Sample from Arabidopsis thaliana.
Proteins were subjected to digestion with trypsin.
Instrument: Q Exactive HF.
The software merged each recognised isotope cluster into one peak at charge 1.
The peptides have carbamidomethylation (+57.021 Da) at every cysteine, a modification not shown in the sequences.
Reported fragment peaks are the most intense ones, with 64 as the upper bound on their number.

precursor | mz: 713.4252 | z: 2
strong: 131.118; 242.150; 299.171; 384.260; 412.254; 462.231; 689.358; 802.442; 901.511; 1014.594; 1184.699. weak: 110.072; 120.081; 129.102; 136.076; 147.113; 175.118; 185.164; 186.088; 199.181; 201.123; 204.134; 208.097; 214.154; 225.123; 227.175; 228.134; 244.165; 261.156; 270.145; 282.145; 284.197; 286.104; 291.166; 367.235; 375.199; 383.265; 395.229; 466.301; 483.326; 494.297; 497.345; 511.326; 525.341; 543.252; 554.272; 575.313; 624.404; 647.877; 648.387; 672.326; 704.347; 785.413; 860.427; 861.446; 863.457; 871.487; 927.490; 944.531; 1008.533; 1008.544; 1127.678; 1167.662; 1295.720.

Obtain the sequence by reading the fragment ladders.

Precursor m/z 713.4252, charge 2+, neutral mass 1424.836 Da.

With water plus a proton (19.018) as the starting point, the y ladder from the C-terminus reads:
y1 147.113: +128.095 = K
y2 261.156: +114.043 = N
y3 375.199: +114.043 = N
y4 462.231: +87.032 = S
y5 575.313: +113.082 = L/I
y6 689.358: +114.045 = N
y7 802.442: +113.084 = L/I
y8 901.511: +99.069 = V
y9 1014.594: +113.083 = L/I
y10 1127.678: +113.084 = L/I
y11 1184.699: +57.021 = G
MH+ exceeds the last y ion by 241.14, corresponding to perhaps L/I + Q (order unknown)

The b ladder begins at 1.007 (a proton) and is read from the N-terminus:
b2 242.150: +241.143 = perhaps L/I + Q (order unknown)
b3 299.171: +57.021 = G
b4 412.254: +113.083 = L/I
b5 525.341: +113.087 = L/I
b6 624.404: +99.063 = V

Sequence with mass gaps: [241.143]GLLVLNLSNNK. Any L could be I.

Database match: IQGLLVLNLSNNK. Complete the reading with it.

241.143 = IQ (calculated 241.143)
The peptide's calculated mass is 1424.835 Da.

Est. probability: 0.99
Fragment ions:
y11 1184.699
b3 299.171
y9 1014.594
y7 802.442
y8 901.511
b2 242.150
y6 689.358
b4 412.254
y4 462.231
a4 384.260
b2-NH3 225.123
y5 575.313
int GLL 284.197
b4-NH3 395.229
y12-H2O^2+ 647.877
y1-H2O 129.102
y3 375.199
y10 1127.678
int QG 186.088
y1 147.113
y2 261.156
int GLLV 383.265
y6-NH3 672.326
a5 497.345
y12-NH3 1295.720
int LL-CO 199.181
int LN 228.134
a2 214.154
b5 525.341
b6 624.404
b3-NH3 282.145
int LL 227.175
y7-NH3 785.413
int LS 201.123